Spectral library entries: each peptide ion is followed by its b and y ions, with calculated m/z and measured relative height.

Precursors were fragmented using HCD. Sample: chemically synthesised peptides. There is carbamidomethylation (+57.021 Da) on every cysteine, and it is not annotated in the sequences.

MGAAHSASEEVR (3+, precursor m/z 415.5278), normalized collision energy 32
* 175.119 -> 18 (y1)
* 189.069 -> 6 (b2)
* 234.605 -> 2 (b5²⁺)
* 260.106 -> 2 (b3)
* 266.640 -> 1 (y4²⁺)
* 274.187 -> 46 (y2)
* 278.121 -> 3 (b6²⁺)
* 403.230 -> 12 (y3)
* 457.720 -> 38 (y8²⁺)
* 493.239 -> 8 (y9²⁺)
* 528.757 -> 5 (y10²⁺)
* 532.273 -> 9 (y4)
* 557.268 -> 38 (y11²⁺)
* 619.305 -> 37 (y5)
* 690.342 -> 44 (y6)
* 777.374 -> 100 (y7)
* 914.433 -> 12 (y8)
* 985.470 -> 3 (y9)

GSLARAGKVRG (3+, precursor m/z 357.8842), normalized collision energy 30
* 145.061 -> 5 (b2)
* 331.209 -> 6 (y3)
* 372.235 -> 4 (y7²⁺)
* 407.754 -> 100 (y8²⁺)
* 464.296 -> 81 (y9²⁺)
* 498.807 -> 2 (b10²⁺)
* 507.812 -> 6 (y10²⁺)
* 516.325 -> 2 (y5)
* 587.362 -> 7 (y6)

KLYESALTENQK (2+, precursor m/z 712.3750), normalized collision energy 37
* 147.113 -> 29 (y1)
* 242.186 -> 42 (b2)
* 275.171 -> 33 (y2)
* 389.214 -> 100 (y3)
* 405.250 -> 21 (b3)
* 518.257 -> 54 (y4)
* 534.292 -> 12 (b4)
* 619.305 -> 100 (y5)
* 621.324 -> 8 (b5)
* 692.361 -> 25 (b6)
* 732.389 -> 46 (y6)
* 803.426 -> 33 (y7)
* 805.445 -> 25 (b7)
* 890.458 -> 71 (y8)
* 906.493 -> 12 (b8)
* 1019.500 -> 38 (y9)
* 1035.536 -> 12 (b9)
* 1149.579 -> 8 (b10)
* 1182.564 -> 67 (y10)
* 1295.648 -> 21 (y11)

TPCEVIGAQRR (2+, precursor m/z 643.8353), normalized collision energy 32
* 175.119 -> 81 (y1)
* 199.108 -> 17 (b2)
* 350.714 -> 6 (y6²⁺)
* 359.138 -> 9 (b3)
* 400.248 -> 36 (y7²⁺)
* 464.770 -> 6 (y8²⁺)
* 488.181 -> 31 (b4)
* 544.785 -> 47 (y9²⁺)
* 556.779 -> 6 (b10²⁺)
* 587.249 -> 28 (b5)
* 587.337 -> 29 (y5)
* 593.311 -> 100 (y10²⁺)
* 799.490 -> 18 (y7)
* 928.532 -> 8 (y8)
* 1088.563 -> 10 (y9)
* 1112.552 -> 29 (b10)

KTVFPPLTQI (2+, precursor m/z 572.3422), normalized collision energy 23
* 132.102 -> 13 (y1)
* 230.150 -> 2 (b2)
* 260.160 -> 24 (y2)
* 287.173 -> 2 (b5²⁺)
* 329.218 -> 8 (b3)
* 335.700 -> 9 (b6²⁺)
* 361.208 -> 22 (y3)
* 392.242 -> 5 (b7²⁺)
* 442.766 -> 14 (b8²⁺)
* 474.292 -> 1 (y4)
* 476.287 -> 99 (b4)
* 506.795 -> 20 (b9²⁺)
* 571.345 -> 9 (y5)
* 573.340 -> 12 (b5)
* 668.398 -> 100 (y6)
* 670.392 -> 2 (b6)
* 783.476 -> 55 (b7)
* 815.466 -> 7 (y7)
* 884.524 -> 39 (b8)
* 1012.583 -> 21 (b9)

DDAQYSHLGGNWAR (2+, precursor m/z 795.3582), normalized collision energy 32
* 175.119 -> 15 (y1)
* 231.061 -> 28 (b2)
* 246.156 -> 6 (y2)
* 302.098 -> 31 (b3)
* 430.157 -> 23 (b4)
* 432.235 -> 5 (y3)
* 455.736 -> 17 (y8²⁺)
* 499.252 -> 8 (y9²⁺)
* 546.278 -> 3 (y4)
* 580.783 -> 14 (y10²⁺)
* 593.220 -> 10 (b5)
* 603.300 -> 13 (y5)
* 644.813 -> 7 (y11²⁺)
* 660.321 -> 100 (y6)
* 680.331 -> 23 (y12²⁺)
* 737.845 -> 8 (y13²⁺)
* 773.405 -> 62 (y7)
* 817.311 -> 12 (b7)
* 910.464 -> 45 (y8)
* 930.395 -> 9 (b8)
* 987.417 -> 2 (b9)
* 997.496 -> 64 (y9)
* 1158.481 -> 3 (b11)
* 1160.560 -> 37 (y10)
* 1288.618 -> 5 (y11)
* 1344.560 -> 1 (b12)
* 1415.597 -> 1 (b13)

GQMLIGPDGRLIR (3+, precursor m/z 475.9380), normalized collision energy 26
* 175.119 -> 3 (y1)
* 186.087 -> 30 (b2)
* 307.708 -> 12 (y5²⁺)
* 317.128 -> 11 (b3)
* 413.748 -> 6 (y7²⁺)
* 430.212 -> 4 (b4)
* 442.259 -> 50 (y8²⁺)
* 498.801 -> 67 (y9²⁺)
* 555.343 -> 54 (y10²⁺)
* 614.410 -> 1 (y5)
* 620.863 -> 100 (y11²⁺)

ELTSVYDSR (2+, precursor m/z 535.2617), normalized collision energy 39
* 175.119 -> 9 (y1)
* 243.134 -> 8 (b2)
* 262.151 -> 100 (y2)
* 377.178 -> 21 (y3)
* 540.241 -> 29 (y4)
* 639.310 -> 15 (y5)
* 726.342 -> 23 (y6)
* 827.389 -> 25 (y7)